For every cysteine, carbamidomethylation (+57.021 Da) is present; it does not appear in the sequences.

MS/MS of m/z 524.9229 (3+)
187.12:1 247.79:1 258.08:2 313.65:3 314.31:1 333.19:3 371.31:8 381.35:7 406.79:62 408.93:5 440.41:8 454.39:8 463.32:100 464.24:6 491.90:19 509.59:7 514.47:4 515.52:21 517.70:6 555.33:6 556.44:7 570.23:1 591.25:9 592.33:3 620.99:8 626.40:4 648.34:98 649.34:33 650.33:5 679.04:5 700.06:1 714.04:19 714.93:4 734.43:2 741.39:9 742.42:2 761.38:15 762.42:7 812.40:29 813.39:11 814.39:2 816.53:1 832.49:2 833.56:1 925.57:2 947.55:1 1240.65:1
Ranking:
* (+43.01)-IGSFAEPSSVSFSSK [35%]
* something unlisted [65%]
Precursor neutral mass: 1571.747 Da
Fragment assignments:
| m/z | ion |
|---|---|
| 371.31 | y7(2+) |
| 454.39 | y9-H2O(2+) |
| 463.32 | y9(2+) |
| 555.33 | y5 |
| 648.34 | b6 |
| 649.34 | b6+i |
| 714.04 | b14(2+) |
| 741.39 | y7 |
| 742.42 | y7+i |
| 832.49 | b8 |
| 833.56 | b8+i |
| 925.57 | y9 |

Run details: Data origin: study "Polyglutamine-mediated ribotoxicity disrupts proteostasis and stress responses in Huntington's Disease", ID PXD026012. Species listed for the study: Homo sapiens and Mus musculus. Polysome or detergent-resistant aggregate proteins precipitated with methanol-chloroform, reduced, alkylated and trypsin digested in urea. Peptides were separated by nanoLC on a C18 EASY-Spray column and analysed by data-dependent MS/MS on a Q Exactive Plus or Orbitrap Elite. Protein digestion was performed with trypsin. MS2 resolution: low (0.5 m/z tolerance).